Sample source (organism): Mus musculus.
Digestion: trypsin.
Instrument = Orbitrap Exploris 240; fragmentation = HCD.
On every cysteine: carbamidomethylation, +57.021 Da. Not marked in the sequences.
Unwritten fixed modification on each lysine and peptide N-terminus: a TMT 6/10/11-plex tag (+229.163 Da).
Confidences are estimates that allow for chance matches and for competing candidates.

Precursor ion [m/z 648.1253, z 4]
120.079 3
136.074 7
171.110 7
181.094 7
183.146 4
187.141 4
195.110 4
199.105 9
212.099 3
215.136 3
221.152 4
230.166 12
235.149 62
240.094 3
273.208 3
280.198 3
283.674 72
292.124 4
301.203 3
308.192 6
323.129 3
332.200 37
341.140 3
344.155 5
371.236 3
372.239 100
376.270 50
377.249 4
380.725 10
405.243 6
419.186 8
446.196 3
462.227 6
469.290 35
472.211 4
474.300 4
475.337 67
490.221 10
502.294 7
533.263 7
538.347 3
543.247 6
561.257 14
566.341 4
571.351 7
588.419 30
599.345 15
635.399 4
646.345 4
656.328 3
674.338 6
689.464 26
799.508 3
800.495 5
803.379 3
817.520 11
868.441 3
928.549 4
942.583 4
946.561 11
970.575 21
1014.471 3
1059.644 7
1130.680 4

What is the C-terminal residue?
That is lysine (K).

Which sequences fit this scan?
AAPPPPPIPTYGAALEQTLVK, 0.99

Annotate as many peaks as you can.
136.074 = immonium Y; 171.110 = int. PT-CO; 181.094 = int. PT-H2O; 187.141 = int. TL-CO; 195.110 = int. PP; 199.105 = int. PT; 215.136 = int. TL; 230.166 = tag ion; 273.208 = a1; 292.124 = int. YGA; 301.203 = b1; 308.192 = int. PPI; 372.239 = b2; 376.270 = y1; 405.243 = int. PPPI; 419.186 = int. PTYG; 469.290 = b3; 475.337 = y2; 490.221 = int. PTYGA; 502.294 = int. PPPPI; 538.347 = a4; 561.257 = int. PTYGAA; 566.341 = b4; 588.419 = y3; 599.345 = int. PPPPPI; 689.464 = y4; 799.508 = y5-H2O; 800.495 = y5-NH3; 817.520 = y5; 928.549 = y6-H2O; 942.583 = a8; 946.561 = y6; 970.575 = b8; 1059.644 = y7; 1130.680 = y8

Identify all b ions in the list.
b1, b2, b3, b4 and b8.

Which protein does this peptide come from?
RNA binding protein fox-1 homolog 3 (Rbfox3, Q8BIF2), residues 240 to 260.